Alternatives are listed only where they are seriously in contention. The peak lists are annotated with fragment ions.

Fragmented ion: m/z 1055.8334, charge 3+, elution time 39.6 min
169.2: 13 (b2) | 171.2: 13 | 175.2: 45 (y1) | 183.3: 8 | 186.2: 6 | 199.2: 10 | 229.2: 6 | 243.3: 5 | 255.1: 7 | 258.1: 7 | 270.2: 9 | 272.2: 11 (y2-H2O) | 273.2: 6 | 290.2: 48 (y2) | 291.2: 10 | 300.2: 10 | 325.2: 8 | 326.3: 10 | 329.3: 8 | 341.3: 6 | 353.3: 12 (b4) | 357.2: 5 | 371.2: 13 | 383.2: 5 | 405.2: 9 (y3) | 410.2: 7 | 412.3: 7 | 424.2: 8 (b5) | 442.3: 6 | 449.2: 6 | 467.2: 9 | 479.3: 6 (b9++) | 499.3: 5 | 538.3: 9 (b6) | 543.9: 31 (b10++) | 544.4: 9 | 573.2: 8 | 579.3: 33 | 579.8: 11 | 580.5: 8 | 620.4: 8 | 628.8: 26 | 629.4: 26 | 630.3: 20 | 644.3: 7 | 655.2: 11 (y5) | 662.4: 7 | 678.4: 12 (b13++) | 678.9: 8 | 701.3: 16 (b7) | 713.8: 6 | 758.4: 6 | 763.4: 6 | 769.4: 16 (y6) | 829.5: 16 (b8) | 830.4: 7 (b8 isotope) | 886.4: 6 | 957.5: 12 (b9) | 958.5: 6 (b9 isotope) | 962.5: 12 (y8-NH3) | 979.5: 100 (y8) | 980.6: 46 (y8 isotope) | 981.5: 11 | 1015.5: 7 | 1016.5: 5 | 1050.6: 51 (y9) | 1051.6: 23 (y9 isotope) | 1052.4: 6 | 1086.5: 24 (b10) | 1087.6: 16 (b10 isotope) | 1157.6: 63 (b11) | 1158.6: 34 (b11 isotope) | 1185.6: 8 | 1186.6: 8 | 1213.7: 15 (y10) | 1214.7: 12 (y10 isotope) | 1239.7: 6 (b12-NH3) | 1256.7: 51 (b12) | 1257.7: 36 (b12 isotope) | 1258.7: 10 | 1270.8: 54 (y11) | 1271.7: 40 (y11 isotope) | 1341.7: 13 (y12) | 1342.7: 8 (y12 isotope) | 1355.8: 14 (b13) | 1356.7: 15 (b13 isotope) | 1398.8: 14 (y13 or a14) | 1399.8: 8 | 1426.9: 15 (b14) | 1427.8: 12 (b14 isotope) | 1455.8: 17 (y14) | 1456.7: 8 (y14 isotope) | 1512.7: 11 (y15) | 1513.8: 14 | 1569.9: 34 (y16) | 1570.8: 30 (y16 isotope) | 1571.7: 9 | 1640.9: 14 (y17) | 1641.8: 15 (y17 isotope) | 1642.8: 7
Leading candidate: APPSANYQQEAVVAVAGGGGAGYAPINSYDDR - 98%
PTMs: none
Precursor error: -0.5 ppm
Intensity explained: 70%
Bond coverage: 26 of 31
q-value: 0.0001
Source protein: Glycine-rich protein DOT1 isoform X1 (551146, A0A7M7GVN9)
Protein positions: 311-342
Organism: Apis mellifera
Precursor neutral mass: 3164.478 Da
Order not fixed by the main ion series: A1-P2, P3-S4, P25-I26, S28-Y29

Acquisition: Material from Apis mellifera was analysed. Experimental condition: material: hemocytes; extract: cell-surface tryptic shaving peptides. Proteins were digested with trypsin. Instrument used: Orbitrap Exploris 240. Fragmentation used: HCD. MS2 resolution: low (0.5 m/z tolerance).